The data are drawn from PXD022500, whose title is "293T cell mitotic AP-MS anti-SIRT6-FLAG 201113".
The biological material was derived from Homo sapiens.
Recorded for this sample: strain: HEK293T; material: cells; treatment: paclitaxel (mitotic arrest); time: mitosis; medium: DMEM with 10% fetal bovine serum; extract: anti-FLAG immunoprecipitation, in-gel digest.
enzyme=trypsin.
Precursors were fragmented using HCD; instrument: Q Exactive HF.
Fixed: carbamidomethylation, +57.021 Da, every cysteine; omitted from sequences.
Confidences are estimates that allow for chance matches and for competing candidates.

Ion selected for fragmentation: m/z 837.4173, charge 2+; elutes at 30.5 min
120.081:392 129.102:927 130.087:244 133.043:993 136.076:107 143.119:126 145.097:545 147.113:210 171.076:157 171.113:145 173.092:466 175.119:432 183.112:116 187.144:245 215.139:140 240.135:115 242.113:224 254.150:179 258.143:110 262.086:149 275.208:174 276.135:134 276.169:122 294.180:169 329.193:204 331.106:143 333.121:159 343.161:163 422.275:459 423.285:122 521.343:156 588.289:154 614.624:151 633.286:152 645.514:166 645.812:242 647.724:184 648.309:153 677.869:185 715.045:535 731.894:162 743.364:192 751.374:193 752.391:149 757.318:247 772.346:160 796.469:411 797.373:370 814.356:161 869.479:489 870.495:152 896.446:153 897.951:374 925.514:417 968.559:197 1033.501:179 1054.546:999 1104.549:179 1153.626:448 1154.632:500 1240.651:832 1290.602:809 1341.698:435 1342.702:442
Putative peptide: TACTSVEEFQVFKK (confidence 99%)
Intensity explained: 51%
Cleavages seen: 11 of 13
Neutral mass: 1672.820 Da
Marked peaks:
120.081 392 Imm-F
129.102 927 y1-H2O
130.087 244 y1-NH3
133.043 993 Imm-C(cam)
136.076 107 n/a
143.119 126 n/a
145.097 545 a2
147.113 210 y1
171.076 157 n/a
171.113 145 n/a
173.092 466 b2
175.119 432 n/a
183.112 116 n/a
187.144 245 n/a
215.139 140 n/a
240.135 115 n/a
242.113 224 n/a
254.150 179 n/a
258.143 110 n/a
262.086 149 n/a
275.208 174 y2
276.135 134 n/a
276.169 122 n/a
294.180 169 n/a
329.193 204 n/a
331.106 143 n/a
333.121 159 b3
343.161 163 n/a
422.275 459 y3
423.285 122 n/a
521.343 156 y4
588.289 154 n/a
614.624 151 n/a
633.286 152 n/a
645.514 166 n/a
645.812 242 n/a
647.724 184 n/a
648.309 153 n/a
677.869 185 n/a
715.045 535 n/a
731.894 162 n/a
743.364 192 n/a
751.374 193 y12++
752.391 149 n/a
757.318 247 n/a
772.346 160 n/a
796.469 411 y6
797.373 370 n/a
814.356 161 n/a
869.479 489 n/a
870.495 152 n/a
896.446 153 n/a
897.951 374 n/a
925.514 417 y7
968.559 197 n/a
1033.501 179 n/a
1054.546 999 y8
1104.549 179 n/a
1153.626 448 y9
1154.632 500 y9 13C
1240.651 832 y10
1290.602 809 n/a
1341.698 435 y11
1342.702 442 y11 13C